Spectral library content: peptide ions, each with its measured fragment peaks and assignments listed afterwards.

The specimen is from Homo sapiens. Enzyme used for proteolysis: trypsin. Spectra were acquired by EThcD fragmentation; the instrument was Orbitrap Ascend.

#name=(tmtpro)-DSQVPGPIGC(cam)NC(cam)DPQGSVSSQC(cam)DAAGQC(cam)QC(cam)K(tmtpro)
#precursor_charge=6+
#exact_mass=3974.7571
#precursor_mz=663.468
#	m/z (Th)	relative abundance %	assignment
1	114.06	3
2	115.09	3
3	183.08	3
4	289.10	3	internal QC(cam)
5	322.24	4
6	337.22	3
7	365.22	8	internal PGPI
8	367.70	11
9	370.21	5	y3++
10	420.24	3	b1
11	437.27	13	c1
12	450.22	9	y4++
13	451.32	20	y1
14	505.33	13
15	524.30	24	c2
16	542.76	13	y6++
17	549.81	6
18	550.31	8
19	578.28	11	y7++
20	599.30	5
21	611.35	20	y2
22	613.80	5	y8++
23	635.33	26	b3
24	652.36	8	c3
25	671.32	7	y9++
26	711.30	5
27	711.80	6
28	713.34	3
29	733.40	4
30	734.40	100	b4
31	739.41	8	y3
32	751.33	11	y10++
33	758.34	4
34	807.35	3	z11++
35	811.60	8
36	811.85	12
37	812.10	9
38	814.69	4
39	836.62	3
40	858.88	6	y12++
41	888.48	5	b6
42	899.44	6	y4
43	902.39	12	y13++
44	902.89	15	y13++ isotope
45	906.05	3
46	960.40	3
47	965.09	3
48	966.18	7
49	966.44	10
50	1002.97	4
51	1016.45	4
52	1032.46	5
53	1062.79	7
54	1081.46	5
55	1084.52	3	y6
56	1085.80	4
57	1098.61	6	b8
58	1109.48	3
59	1117.46	3
60	1152.50	4
61	1152.84	9
62	1181.51	3
63	1219.86	4
64	1288.25	6
P(correct): 99%